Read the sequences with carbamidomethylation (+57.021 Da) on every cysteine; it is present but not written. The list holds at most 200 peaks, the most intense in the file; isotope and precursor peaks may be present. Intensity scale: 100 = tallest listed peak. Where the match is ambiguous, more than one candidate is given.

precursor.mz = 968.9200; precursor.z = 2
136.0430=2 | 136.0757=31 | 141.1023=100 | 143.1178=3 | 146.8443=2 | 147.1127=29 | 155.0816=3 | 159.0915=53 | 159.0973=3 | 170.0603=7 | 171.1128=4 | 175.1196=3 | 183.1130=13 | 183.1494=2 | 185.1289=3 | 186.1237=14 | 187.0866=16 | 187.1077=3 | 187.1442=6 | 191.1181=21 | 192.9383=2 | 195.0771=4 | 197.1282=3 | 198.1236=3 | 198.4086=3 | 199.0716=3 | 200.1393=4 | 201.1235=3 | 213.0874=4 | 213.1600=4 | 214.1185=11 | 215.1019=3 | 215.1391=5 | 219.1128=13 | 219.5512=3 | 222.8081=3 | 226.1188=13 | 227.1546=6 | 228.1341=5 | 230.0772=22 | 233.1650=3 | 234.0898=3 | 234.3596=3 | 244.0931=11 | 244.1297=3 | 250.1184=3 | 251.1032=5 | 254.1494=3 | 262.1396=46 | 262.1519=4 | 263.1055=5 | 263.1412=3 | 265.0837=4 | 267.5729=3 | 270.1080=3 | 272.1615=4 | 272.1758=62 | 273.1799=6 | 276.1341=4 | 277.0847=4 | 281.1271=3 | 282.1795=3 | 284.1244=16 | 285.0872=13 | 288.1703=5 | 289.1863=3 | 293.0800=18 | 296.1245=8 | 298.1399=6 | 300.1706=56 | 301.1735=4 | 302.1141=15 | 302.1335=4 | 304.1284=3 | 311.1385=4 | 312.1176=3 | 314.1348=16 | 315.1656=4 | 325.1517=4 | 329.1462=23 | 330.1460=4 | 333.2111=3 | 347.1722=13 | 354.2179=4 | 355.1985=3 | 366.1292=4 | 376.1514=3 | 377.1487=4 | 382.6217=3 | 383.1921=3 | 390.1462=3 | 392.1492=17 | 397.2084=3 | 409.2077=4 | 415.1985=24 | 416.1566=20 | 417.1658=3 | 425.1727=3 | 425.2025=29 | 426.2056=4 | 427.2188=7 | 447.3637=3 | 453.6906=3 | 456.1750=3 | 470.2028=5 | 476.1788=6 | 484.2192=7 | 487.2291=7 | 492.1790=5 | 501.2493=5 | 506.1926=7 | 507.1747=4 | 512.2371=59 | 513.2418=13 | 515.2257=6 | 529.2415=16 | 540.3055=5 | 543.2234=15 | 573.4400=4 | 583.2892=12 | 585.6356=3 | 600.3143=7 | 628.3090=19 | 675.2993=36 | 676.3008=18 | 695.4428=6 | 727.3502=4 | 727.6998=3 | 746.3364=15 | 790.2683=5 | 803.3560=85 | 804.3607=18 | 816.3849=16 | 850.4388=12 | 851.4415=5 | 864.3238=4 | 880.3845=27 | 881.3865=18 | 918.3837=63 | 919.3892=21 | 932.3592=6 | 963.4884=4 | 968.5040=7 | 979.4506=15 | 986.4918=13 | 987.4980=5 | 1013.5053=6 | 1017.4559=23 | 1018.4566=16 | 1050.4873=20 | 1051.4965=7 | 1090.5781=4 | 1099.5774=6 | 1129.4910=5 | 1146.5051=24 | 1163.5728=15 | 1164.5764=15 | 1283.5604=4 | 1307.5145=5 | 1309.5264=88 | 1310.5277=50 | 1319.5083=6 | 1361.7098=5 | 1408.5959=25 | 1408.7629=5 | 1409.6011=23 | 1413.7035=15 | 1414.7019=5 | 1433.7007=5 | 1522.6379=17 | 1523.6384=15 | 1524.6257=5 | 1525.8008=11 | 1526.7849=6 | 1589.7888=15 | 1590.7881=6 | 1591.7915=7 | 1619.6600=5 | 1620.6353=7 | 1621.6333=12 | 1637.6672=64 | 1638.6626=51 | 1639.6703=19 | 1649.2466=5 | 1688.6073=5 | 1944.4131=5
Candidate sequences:
  IWDNVM[Dioxidation]EVDGAYSYDK - 90%
Formula: C85H121N19O31S
Calculated monoisotopic mass: 1935.8197 Da
Precursor mass error: +3.0 ppm
Protein: Extracellular solute-binding protein family 1 (Cthe_1020, A3DE73)
Position in protein: 423-438
Order not fixed by the main ion series: I1-W2
Fragment annotation: y11 at 1309.5264, y7 at 803.3560, y14 at 1637.6672, y8 at 918.3837, a2 at 272.1758, y4 at 512.2371, b2 at 300.1706, immonium W at 159.0915, y14 isotope at 1638.6626, y11 isotope at 1310.5277, y2 at 262.1396, y5 at 675.2993, immonium Y at 136.0757, y3 at 425.2025, y1 at 147.1127, y12 at 1408.5959, y10 at 1146.5051, b3 at 415.1985, y9 at 1017.4559, internal DNV at 329.1462, y12 isotope at 1409.6011, internal DN at 230.0772, y8 isotope at 919.3892, internal WDN at 416.1566, b5 at 628.3090, y14 2nd isotope at 1639.6703, y5 isotope at 676.3008, y7 isotope at 804.3607, internal M[Dioxidation]E at 293.0800, y13 at 1522.6379, internal VM[Dioxidation]E at 392.1492, b4 at 529.2415, y9 isotope at 1018.4566, internal WD at 302.1141, y6 at 746.3364, y13 isotope at 1523.6384, internal NV-CO at 186.1237, y4 isotope at 513.2418, y14-NH3 isotope at 1621.6333, internal NV at 214.1185, internal DGA at 244.0931, a5 at 600.3143, y14-NH3 at 1620.6353, internal NVM[Dioxidation]E at 506.1926, internal WDNV at 515.2257, a2 isotope at 273.1799, internal VM[Dioxidation] at 263.1055, y14-H2O at 1619.6600, internal YS at 251.1032, a4 at 501.2493, internal DNVM[Dioxidation] at 492.1790, internal DNV isotope at 330.1460, internal M[Dioxidation]E-CO at 265.0837, internal M[Dioxidation]EVD at 507.1747, b2 isotope at 301.1735, internal NVM[Dioxidation] at 377.1487, internal SYD at 366.1292, y3 isotope at 426.2056, y2-H2O at 244.1297, internal VD at 215.1019, y2 isotope at 263.1412, internal VD-CO at 187.1077

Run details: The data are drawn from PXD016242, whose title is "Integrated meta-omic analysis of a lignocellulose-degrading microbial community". Experimental condition: organism: SEM1b microbial consortium (Ruminiclostridium thermocellum, Coprothermobacter proteolyticus, Methanothermobacter thermautotrophicus and others); material: cells from culture; medium: spruce cellulose medium; time: 38 h. Protein digestion was performed with trypsin. Which instrument and fragmentation? Q Exactive and HCD.